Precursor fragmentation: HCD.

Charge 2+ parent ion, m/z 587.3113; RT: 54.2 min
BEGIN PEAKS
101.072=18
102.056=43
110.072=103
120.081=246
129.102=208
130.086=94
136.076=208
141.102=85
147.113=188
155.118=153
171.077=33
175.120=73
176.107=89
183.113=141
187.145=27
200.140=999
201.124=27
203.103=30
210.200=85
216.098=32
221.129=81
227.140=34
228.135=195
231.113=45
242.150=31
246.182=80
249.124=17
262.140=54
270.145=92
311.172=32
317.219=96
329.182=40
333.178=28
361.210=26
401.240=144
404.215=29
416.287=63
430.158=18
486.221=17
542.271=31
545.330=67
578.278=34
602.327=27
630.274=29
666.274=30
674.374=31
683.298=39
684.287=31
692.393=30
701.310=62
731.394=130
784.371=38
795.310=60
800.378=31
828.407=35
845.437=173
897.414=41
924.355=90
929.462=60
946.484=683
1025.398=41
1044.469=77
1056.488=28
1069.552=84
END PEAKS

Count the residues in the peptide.
The peptide has 11 residues.

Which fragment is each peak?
[(147.113, "y1 +K"), (246.182, "y2 +V"), (317.219, "y3 +A"), (416.287, "y4 +V"), (545.330, "y5 +E"), (674.374, "y6 +E"), (731.394, "y7 +G"), (845.437, "y8 +N"), (946.484, "y9 +T"), (228.135, "b2 +NI"), (329.182, "b3 +T"), (129.102, "y1-H2O"), (130.086, "y1-NH3"), (828.407, "y8-NH3"), (929.462, "y9-NH3"), (311.172, "b3-H2O"), (200.140, "a2"), (216.098, "int TN"), (430.158, "int NGEE"), (102.056, "Imm-E")]

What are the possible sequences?
NITNGEEVAVK
Chance of being right: 99%

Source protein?
Casein kinase I isoform alpha (CSNK1A1, P48729), residues 36 to 46.

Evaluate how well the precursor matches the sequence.
The calculated m/z comes out at 587.3091, for an error of +3.7 ppm.

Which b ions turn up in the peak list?
b2 and b3.